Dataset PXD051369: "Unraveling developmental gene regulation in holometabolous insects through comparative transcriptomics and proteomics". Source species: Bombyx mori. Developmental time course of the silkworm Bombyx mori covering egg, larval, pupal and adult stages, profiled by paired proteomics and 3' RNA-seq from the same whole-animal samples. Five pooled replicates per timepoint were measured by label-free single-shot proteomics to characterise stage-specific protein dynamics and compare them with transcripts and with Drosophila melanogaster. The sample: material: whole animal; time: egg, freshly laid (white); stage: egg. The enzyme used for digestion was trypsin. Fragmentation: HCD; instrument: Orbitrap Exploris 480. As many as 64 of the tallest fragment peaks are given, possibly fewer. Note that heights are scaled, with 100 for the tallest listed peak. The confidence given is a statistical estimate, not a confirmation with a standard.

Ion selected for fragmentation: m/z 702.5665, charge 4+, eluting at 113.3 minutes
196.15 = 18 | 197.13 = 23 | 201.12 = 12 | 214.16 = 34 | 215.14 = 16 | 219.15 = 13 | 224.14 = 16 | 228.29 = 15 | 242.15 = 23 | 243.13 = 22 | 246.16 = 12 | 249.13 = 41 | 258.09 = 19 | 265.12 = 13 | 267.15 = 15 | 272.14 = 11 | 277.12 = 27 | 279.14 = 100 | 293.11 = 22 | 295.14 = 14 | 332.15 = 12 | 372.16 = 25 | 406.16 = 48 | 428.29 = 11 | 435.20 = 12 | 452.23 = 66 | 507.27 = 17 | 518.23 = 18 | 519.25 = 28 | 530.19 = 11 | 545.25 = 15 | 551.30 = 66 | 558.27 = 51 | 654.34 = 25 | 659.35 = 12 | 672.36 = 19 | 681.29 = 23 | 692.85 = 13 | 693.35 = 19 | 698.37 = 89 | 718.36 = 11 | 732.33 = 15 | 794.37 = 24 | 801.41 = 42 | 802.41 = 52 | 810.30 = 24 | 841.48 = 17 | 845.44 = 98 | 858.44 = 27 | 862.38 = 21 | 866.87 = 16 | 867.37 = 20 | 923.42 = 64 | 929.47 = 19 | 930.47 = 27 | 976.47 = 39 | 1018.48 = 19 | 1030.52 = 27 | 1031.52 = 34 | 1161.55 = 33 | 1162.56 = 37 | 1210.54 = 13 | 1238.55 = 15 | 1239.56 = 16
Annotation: 452.23 [y3 +YNR] | 551.30 [y4 +V] | 698.37 [y5 +F] | 845.44 [y6 +F] | 976.47 [y7 +M] | 332.15 [b2 +HH[Carbamidomethyl]] | 518.23 [b3 +W] | 681.29 [b4 +Y] | 794.37 [b5 +L] | 923.42 [b6 +E] | 1238.55 [b9 +PSM] | 866.87 [b13^2+] | 272.14 [y2-NH3] | 435.20 [y3-NH3] | 545.25 [b8-H2O^2+] | 867.37 [b13^2+ M+1] | 1239.56 [b9 M+1]
First choice: HH[Carbamidomethyl]WYLEPSMYESDVMFFVYNR (0.25); else H[Carbamidomethyl]HWYLEPSMYESDVMFFVYNR (0.25); else [Carbamidomethyl]-HHWYLEPSMYESDVMFFVYNR (0.20); else another sequence or form (0.30)
The doubt is over which residue is modified.
Precursor neutral mass: 2806.237 Da